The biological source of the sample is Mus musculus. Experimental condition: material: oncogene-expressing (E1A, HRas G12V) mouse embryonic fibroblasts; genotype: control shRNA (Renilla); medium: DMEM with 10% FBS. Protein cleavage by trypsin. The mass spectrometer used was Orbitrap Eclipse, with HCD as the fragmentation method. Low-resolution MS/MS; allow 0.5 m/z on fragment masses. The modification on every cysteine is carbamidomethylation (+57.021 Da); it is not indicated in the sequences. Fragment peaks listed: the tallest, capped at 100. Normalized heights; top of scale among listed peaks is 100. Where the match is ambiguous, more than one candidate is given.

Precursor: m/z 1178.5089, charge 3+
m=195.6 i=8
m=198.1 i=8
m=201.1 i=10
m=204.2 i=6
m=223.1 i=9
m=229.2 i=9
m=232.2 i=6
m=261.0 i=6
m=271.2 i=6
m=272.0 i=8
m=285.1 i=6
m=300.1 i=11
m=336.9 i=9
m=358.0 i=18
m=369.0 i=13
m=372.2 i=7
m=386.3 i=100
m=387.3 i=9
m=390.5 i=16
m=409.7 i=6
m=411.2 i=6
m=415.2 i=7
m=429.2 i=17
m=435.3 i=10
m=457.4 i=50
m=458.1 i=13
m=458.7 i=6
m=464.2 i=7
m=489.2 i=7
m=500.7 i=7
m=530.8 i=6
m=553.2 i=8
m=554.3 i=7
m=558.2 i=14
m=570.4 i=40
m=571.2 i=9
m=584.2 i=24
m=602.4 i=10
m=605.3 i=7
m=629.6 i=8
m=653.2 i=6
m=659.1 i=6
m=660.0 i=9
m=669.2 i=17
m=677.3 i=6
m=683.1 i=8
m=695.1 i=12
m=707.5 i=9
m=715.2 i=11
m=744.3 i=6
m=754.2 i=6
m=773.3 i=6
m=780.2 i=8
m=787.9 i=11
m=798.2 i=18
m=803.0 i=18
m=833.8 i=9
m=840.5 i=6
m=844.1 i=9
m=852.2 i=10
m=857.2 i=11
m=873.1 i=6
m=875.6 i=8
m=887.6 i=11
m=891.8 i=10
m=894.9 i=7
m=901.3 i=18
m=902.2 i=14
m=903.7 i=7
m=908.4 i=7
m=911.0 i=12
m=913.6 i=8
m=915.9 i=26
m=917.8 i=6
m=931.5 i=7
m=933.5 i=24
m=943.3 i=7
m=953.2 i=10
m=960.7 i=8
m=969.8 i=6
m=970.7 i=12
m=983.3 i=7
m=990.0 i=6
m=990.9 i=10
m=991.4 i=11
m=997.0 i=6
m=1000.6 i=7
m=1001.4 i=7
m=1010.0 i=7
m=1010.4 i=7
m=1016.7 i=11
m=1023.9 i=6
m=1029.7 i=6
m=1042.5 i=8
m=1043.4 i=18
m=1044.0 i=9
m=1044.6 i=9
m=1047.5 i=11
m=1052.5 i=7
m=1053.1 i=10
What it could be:
1) LASYLSGCHGDGGEEGLPMEAEACEDEVLAPGGR - 90%
Modifications: only the fixed ones; Calculated monoisotopic mass: 3532.5181 Da; Error: -3.7 ppm; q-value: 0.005; From protein: Protein FAM83H (Fam83h, Q148V8); Species: Mus musculus
Ions assigned: y4 = 386.3; y5 = 457.4; y6 = 570.4; y17++ = 915.9; b18++ = 901.3; b8 or b17++ = 852.2; b4 = 435.3; y6 13C = 571.2; y4 13C = 387.3; y9 = 913.6; y10 = 1042.5; y2 = 232.2; y3-H2O = 271.2